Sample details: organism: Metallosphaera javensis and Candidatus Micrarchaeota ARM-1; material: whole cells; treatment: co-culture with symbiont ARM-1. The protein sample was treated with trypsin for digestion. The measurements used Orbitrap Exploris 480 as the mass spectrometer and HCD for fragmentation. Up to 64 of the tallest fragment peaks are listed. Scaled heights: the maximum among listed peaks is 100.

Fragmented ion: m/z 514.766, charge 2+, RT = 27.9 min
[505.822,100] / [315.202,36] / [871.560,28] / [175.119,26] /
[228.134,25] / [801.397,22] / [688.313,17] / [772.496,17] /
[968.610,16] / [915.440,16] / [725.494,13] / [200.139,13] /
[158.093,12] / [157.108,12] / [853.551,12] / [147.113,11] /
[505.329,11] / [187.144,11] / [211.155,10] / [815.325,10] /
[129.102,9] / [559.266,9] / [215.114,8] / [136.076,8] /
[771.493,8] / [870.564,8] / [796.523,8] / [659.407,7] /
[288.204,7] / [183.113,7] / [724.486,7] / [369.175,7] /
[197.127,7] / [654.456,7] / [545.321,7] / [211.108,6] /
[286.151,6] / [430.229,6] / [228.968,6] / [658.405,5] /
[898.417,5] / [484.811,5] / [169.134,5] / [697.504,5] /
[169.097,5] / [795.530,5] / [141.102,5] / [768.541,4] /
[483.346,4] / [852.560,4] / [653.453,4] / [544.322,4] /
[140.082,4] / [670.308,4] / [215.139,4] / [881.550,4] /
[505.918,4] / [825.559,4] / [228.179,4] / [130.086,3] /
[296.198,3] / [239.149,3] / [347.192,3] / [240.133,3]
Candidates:
1) INIEEDPAK - 99%
PTMs: none
Elemental formula: C44H73N11O17
Backbone bonds with an ion: 7 of 8
Measured neutral mass: 1027.517 Da
Residues whose order the peaks leave open: P7-A8
Assigned peaks: 315.202: y3; 228.134: b2; 801.397: y7; 688.313: y6; 915.440: y8; 200.139: a2; 147.113: y1; 129.102: y1-H2O; 559.266: y5; 211.108: b2-NH3; 430.229: y4; 898.417: y8-NH3; 670.308: y6-H2O; 130.086: y1-NH3